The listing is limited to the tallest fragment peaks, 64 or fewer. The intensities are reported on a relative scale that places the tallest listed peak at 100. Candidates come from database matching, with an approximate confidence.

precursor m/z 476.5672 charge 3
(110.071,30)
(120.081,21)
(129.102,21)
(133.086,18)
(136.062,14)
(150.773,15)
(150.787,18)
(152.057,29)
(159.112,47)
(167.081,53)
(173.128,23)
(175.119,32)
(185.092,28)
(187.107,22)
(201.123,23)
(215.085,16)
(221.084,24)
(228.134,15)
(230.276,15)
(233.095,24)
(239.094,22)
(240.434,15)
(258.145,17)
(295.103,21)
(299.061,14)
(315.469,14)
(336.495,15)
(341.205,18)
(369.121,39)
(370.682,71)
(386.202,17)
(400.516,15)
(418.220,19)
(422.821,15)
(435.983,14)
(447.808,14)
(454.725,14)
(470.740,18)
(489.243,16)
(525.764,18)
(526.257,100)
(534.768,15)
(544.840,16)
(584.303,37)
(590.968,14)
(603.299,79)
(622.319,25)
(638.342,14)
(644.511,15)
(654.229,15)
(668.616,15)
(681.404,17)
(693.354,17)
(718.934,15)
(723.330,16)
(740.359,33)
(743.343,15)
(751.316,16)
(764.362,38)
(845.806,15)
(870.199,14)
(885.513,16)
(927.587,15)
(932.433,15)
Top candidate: EMVQSLHGQGWR, probability 99%
Modifications: none; Formula: C61H94N20O18S; Calculated monoisotopic mass: 1426.6776 Da; Precursor mass error: +1.5 ppm; Intensity explained: 33%; Protein's organism: Chlamydomonas reinhardtii; Precursor neutral mass: 1426.680 Da
Assigned peaks:
  526.257 y9-17^2
  603.299 y5
  370.682 y6^2
  584.303 y10^2
  740.359 y6
  175.119 y1
  110.071 immonium H
  233.095 a2
  418.220 y3
  470.740 y8^2
  525.764 y9-18^2
  723.330 y6-17
  534.768 y9^2

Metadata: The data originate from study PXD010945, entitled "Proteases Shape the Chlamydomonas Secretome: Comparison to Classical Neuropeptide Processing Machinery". The specimen is from Chlamydomonas reinhardtii. The sample: material: soluble secretome of mating gametes; extract: SDS-PAGE gel slice, tryptic digest. Digested with trypsin. These spectra were measured on Orbitrap Fusion.